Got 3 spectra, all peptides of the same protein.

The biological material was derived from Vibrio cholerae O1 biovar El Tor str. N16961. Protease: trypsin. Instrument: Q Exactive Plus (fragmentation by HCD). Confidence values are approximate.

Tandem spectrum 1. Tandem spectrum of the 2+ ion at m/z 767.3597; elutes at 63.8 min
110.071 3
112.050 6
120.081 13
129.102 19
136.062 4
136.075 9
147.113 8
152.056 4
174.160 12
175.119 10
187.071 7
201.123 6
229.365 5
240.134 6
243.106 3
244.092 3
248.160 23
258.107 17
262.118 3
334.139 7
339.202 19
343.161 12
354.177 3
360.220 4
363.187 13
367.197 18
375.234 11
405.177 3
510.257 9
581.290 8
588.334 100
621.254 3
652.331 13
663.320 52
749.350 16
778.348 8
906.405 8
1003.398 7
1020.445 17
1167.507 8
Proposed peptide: (-17.03)-QGVVFNQDPYNNR
Assignment confidence: 99%
Fragment annotation: 663.320 = y5; 339.202 = a4; 367.197 = b4; 1020.445 = y8; 120.081 = Imm-F; 175.119 = y1; 136.075 = Imm-Y; 778.348 = y6; 1167.507 = y9; 906.405 = y7; 240.134 = a3

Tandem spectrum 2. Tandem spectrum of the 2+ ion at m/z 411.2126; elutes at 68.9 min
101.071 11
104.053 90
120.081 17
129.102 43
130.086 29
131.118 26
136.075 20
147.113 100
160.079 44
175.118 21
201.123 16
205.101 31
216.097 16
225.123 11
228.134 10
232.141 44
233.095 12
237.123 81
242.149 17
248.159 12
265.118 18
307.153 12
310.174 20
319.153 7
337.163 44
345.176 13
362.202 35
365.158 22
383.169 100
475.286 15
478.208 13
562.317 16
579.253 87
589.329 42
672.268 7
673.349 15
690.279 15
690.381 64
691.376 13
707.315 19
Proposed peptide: MTNINTK
Assignment confidence: 99%
Fragment annotation: 147.113 = y1; 104.053 = Imm-M; 690.381 = y6; 129.102 = y1-H2O; 589.329 = y5; 362.202 = y3; 205.101 = a2; 130.086 = y1-NH3; 673.349 = y6-NH3; 475.286 = y4; 345.176 = y3-NH3; 233.095 = b2; 248.159 = y2

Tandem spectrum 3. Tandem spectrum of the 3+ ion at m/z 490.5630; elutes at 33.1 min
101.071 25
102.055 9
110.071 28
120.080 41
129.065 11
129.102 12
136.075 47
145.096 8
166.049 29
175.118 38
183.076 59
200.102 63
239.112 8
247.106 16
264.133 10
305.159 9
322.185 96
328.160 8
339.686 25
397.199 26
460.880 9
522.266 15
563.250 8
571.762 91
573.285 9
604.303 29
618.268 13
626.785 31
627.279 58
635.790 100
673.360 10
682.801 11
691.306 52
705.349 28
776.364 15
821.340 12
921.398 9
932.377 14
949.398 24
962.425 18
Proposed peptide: AQQYGEDRAEFR
Assignment confidence: 99%
Fragment annotation: 635.790 = y10++; 322.185 = y2; 571.762 = y9++; 200.102 = b2; 183.076 = b2-NH3; 627.279 = y10-NH3++; 691.306 = y11-NH3++; 136.075 = Imm-Y; 120.080 = Imm-F; 175.118 = y1; 626.785 = y10-H2O++; 397.199 = y6++; 101.071 = Imm-Q; 339.686 = y5++; 962.425 = y8-NH3; 776.364 = y6-NH3; 522.266 = y4; 305.159 = y2-NH3; 102.055 = Imm-E; 328.160 = b3; 563.250 = y9-NH3++

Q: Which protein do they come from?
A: Periplasmic protein (VC_A0167, Q9KMZ9).

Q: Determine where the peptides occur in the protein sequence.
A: MTNINTK (25-31), AQQYGEDRAEFR (133-144), QGVVFNQDPYNNR (174-186).

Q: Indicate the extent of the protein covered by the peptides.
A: Sequence coverage: 32/262 residues, 12%.